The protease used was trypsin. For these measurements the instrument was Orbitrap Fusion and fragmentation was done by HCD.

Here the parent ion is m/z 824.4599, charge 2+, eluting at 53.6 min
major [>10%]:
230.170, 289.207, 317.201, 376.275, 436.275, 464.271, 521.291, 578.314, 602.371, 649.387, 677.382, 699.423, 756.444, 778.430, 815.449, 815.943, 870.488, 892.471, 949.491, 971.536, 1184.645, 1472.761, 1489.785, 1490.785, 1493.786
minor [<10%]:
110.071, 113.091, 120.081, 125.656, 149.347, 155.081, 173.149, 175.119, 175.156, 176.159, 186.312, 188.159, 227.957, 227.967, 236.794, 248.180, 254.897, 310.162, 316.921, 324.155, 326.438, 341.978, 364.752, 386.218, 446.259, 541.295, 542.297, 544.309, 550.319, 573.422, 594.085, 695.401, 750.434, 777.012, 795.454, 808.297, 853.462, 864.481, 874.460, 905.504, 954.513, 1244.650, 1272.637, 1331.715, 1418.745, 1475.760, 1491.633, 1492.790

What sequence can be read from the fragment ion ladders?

In neutral form, the 2+ precursor at m/z 824.4599 has a mass of 1646.905 Da.

y fragments, read from the C-terminus, starting with one water and one proton (19.018):
y1 376.275: +357.257 = K(+229.16)
y3 602.371: +226.096 = a gap that may be E + P (this step gives no order)
y4 699.423: +97.052 = P
y5 756.444: +57.021 = G
y6 870.488: +114.044 = N
y7 971.536: +101.048 = T
y? 1184.645: +213.109 = a gap that may be G + R, or N + V (this step gives no order)
y? 1331.715: +147.070 = F
From the final y ion to the full peptide (MH+): 316.20 = S with the terminal +229.16

b series (read from the N-terminus; start 1.007, a proton):
b1 317.201: +316.194 = S with the terminal +229.16
b2 464.271: +147.070 = F
b3 521.291: +57.020 = G
b4 578.314: +57.023 = G
b5 677.382: +99.068 = V
b6 778.430: +101.048 = T
b7 892.471: +114.041 = N
b8 949.491: +57.020 = G
b? 1272.637: +323.146 = a gap that may be H + W (this step gives no order)
From the last b ion to the whole peptide (MH+, less water): 357.26 = K(+229.16)

Partial sequence: (+229.16)-SFGGVTNGP<226.096>K(+229.16).

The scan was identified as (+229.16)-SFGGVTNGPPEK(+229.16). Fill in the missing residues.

- PE: calculated 226.095, observed 226.096
Total: 1646.903 Da calculated, 1646.905 Da from the precursor.

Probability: 0.99
Marked peaks: 120.08 [Imm-F], 155.08 [int(GP)], 230.17 [intact tag], 289.21 [a1], 317.20 [b1], 324.16 [int(PPE)], 376.28 [y1], 436.28 [a2], 446.26 [b2-H2O], 464.27 [b2], 521.29 [b3], 550.32 [a4], 578.31 [b4], 602.37 [y3], 649.39 [a5], 677.38 [b5], 699.42 [y4], 750.43 [a6], 756.44 [y5], 778.43 [b6], 815.45 [p-H2O(2+)], 815.94 [p-NH3(2+)], 853.46 [y6-NH3], 864.48 [a7], 870.49 [y6], 874.46 [b7-H2O], 892.47 [b7], 949.49 [b8], 954.51 [y7-NH3], 971.54 [y7], 1184.65 [y10], 1244.65 [a11], 1272.64 [b11], 1331.72 [y11]